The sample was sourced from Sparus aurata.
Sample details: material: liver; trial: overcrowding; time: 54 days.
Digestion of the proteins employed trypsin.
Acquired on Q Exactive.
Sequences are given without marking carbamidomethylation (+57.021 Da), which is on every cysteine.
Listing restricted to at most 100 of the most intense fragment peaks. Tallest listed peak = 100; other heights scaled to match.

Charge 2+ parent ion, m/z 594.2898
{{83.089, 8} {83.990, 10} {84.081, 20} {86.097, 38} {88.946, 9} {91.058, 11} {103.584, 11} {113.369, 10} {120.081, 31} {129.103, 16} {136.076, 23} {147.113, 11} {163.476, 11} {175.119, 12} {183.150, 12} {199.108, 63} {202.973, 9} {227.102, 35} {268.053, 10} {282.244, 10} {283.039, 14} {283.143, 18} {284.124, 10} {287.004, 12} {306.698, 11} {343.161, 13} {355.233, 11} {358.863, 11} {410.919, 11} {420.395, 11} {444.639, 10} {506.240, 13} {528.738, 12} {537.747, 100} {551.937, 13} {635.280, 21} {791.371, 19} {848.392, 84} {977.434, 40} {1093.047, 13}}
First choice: IPEGGVEEMAR
ID confidence: 0.99
Other candidates: n/a
PTMs: none | Calculated monoisotopic mass: 1186.5652 Da | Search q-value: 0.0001 | Protein: Enoyl-CoA delta isomerase 2 (ECI2, A0A671YF58) | Position in protein: 212-222 | Organism: Sparus aurata | Observed mass: 1186.565 Da
Assignments:
immonium L/I 86.097
y1 175.119
a2 183.150
int(PE-CO) 199.108
int(PE) 227.102
int(PEG) 284.124
int(EGGV) 343.161
y4 506.240
y10-H2O(2+) 528.738
y10(2+) 537.747
y5 635.280
y7 791.371
y8 848.392
y9 977.434